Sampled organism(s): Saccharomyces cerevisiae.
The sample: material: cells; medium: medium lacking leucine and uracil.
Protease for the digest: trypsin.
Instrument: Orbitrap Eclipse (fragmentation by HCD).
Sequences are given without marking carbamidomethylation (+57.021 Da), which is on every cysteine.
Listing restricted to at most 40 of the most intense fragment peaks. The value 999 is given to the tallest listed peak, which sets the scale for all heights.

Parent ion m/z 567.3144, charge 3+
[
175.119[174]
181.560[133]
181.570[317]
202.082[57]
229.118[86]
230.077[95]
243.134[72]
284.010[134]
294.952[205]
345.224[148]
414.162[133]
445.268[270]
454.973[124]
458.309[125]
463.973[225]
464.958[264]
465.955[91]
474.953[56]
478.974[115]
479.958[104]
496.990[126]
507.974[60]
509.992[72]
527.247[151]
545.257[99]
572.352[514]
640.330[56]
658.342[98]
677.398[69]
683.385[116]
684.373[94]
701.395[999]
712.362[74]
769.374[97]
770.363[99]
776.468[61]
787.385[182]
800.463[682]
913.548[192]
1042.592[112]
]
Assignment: NDTTLLEIVENLK[Acetyl]R
Confidence: confident
Other candidates: n/a
Modifications: acetylation on K13 | Formula: C73H126N20O26 | Calculated mass: 1698.9152 Da | Share of listed intensity explained: 64% | Bond coverage: 10 of 13 | Protein match: NAD-specific glutamate dehydrogenase (GDH2, P33327) | Location: 421-434 | Organism: Saccharomyces cerevisiae | Order not fixed by the main ion series: N1-D2, T3-L5
Assigned peaks:
y_1+: 175.119
y_2+: 345.224
y_3+: 458.309
y_4+: 572.352
y_5+: 701.395
y_6+: 800.463
y_7+: 913.548
y_8+: 1042.592
b_2+: 230.077
b_5+: 545.257
b_6+: 658.342
b_7+: 787.385
y_5-H2O+: 683.385
y_5-NH3+: 684.373
b_4-H2O+: 414.162
b_5-H2O+: 527.247
b_6-H2O+: 640.330
b_7-H2O+: 769.374
b_7-NH3+: 770.363
a_2+: 202.082
int VE: 229.118
int LE: 243.134